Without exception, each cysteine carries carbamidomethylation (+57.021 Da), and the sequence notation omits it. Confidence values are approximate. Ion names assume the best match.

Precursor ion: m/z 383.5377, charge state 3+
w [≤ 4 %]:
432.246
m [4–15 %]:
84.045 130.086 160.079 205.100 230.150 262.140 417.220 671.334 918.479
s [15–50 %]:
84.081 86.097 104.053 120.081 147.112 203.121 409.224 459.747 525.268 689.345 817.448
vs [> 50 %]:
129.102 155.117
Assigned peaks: 147.112 [y(1) +K]; 262.140 [y(2) +D]; 432.246 [y(4) +GL]; 689.345 [y(6) +EQ]; 817.448 [y(7) +K]; 409.224 [y(7)(2+)]; 918.479 [y(8) +T]; 459.747 [y(8)(2+)]; 525.268 [y(9)(2+) +M]; 129.102 [y(1)-18]; 130.086 [y(1)-17]; 671.334 [y(6)-18]; 203.121 [a(2)]; 230.150 [internal-TK]; 84.045 [immonium E-18]; 84.081 [immonium K-17]; 86.097 [immonium L/I]; 104.053 [immonium M]
Best hit: VMTKEQGLDK (0.99)
Mods: none | Molecular formula: C48H85N13O17S | Monoisotopic mass: 1147.5907 Da | Mass error: +0.5 ppm | Explained intensity: 79% | Backbone bonds with an ion: 7 of 9 | Organism: Pseudomonas putida | Order taken from the database: E5-Q6, G7-L8

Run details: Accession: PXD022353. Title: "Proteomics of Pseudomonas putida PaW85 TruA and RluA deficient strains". Organism(s): Pseudomonas putida KT2440. Conditions of this sample: strain: PaW85 (KT2440 isogenic); material: whole cells; genotype: truA deletion; medium: M9 glucose + casamino acids; time: mid-log phase. Protein digestion was performed with trypsin. The instrument in this experiment was LTQ Orbitrap XL.